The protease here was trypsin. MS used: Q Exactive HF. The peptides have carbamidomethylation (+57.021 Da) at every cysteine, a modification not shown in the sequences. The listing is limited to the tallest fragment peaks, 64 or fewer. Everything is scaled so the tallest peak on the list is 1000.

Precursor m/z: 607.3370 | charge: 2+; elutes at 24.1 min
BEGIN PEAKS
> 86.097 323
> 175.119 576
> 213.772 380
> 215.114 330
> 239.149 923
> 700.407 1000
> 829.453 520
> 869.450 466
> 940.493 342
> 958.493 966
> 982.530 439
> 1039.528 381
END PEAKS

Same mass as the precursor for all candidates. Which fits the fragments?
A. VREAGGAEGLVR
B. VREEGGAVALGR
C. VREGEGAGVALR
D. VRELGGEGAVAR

Choice B, VREEGGAVALGR. Matched b and y ion counts: 4 for A, 6 for B, 3 for C and 4 for D.

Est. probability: 0.99
Marked peaks: 86.10 = Imm-L/I, 175.12 = y1, 215.11 = y2-NH3, 239.15 = b2-NH3, 700.41 = y8, 829.45 = y9, 869.45 = b9, 940.49 = y10-H2O, 958.49 = y10, 982.53 = b10